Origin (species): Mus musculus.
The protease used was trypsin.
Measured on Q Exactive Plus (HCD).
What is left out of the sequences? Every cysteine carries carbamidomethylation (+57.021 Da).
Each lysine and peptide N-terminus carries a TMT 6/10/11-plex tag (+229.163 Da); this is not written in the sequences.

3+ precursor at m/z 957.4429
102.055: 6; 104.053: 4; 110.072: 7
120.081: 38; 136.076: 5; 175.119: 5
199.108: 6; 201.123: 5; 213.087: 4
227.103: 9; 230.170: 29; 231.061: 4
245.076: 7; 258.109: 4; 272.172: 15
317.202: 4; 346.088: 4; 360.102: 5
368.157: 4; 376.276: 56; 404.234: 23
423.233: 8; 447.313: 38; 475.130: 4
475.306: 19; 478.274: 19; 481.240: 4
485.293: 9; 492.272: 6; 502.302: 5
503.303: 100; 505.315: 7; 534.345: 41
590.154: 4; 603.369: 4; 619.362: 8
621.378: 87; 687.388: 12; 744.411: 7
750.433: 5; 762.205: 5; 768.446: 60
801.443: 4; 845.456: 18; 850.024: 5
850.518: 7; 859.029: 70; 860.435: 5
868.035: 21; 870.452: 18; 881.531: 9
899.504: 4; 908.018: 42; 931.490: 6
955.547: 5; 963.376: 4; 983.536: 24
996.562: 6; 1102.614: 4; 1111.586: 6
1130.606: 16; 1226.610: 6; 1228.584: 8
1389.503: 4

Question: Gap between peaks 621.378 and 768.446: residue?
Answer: A difference of 147.068 is observed; it matches phenylalanine (F), residue mass 147.068.

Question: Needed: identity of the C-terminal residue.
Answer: K, that is, lysine.

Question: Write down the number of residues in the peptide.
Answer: The peptide has 23 residues.

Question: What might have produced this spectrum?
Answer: SSVPSGGS(ph)LFGDDEDDDLFSSAK (firm)

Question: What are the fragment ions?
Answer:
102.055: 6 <immonium E>; 104.053: 4 <?>; 110.072: 7 <?>
120.081: 38 <immonium F>; 136.076: 5 <?>; 175.119: 5 <?>
199.108: 6 <?>; 201.123: 5 <?>; 213.087: 4 <?>
227.103: 9 <?>; 230.170: 29 <tag ion>; 231.061: 4 <DD internal>
245.076: 7 <DE internal>; 258.109: 4 <?>; 272.172: 15 <?>
317.202: 4 <b1>; 346.088: 4 <DDD internal>; 360.102: 5 <DDE internal>
368.157: 4 <?>; 376.276: 56 <y1>; 404.234: 23 <b2>
423.233: 8 <?>; 447.313: 38 <y2>; 475.130: 4 <DDED internal>
475.306: 19 <a3>; 478.274: 19 <?>; 481.240: 4 <?>
485.293: 9 <b3-H2O>; 492.272: 6 <?>; 502.302: 5 <?>
503.303: 100 <b3>; 505.315: 7 <?>; 534.345: 41 <y3>
590.154: 4 <?>; 603.369: 4 <y4-H2O>; 619.362: 8 <?>
621.378: 87 <y4>; 687.388: 12 <b5>; 744.411: 7 <b6>
750.433: 5 <y5-H2O>; 762.205: 5 <?>; 768.446: 60 <y5>
801.443: 4 <?>; 845.456: 18 <?>; 850.024: 5 <?>
850.518: 7 <?>; 859.029: 70 <?>; 860.435: 5 <?>
868.035: 21 <?>; 870.452: 18 <b8-H3PO4>; 881.531: 9 <y6>
899.504: 4 <?>; 908.018: 42 <?>; 931.490: 6 <?>
955.547: 5 <?>; 963.376: 4 <?>; 983.536: 24 <b9-H3PO4>
996.562: 6 <y7>; 1102.614: 4 <?>; 1111.586: 6 <y8>
1130.606: 16 <b10-H3PO4>; 1226.610: 6 <y9>; 1228.584: 8 <b10>
1389.503: 4 <?>

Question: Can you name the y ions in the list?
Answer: y1, y2, y3, y4, y5, y6, y7, y8 and y9.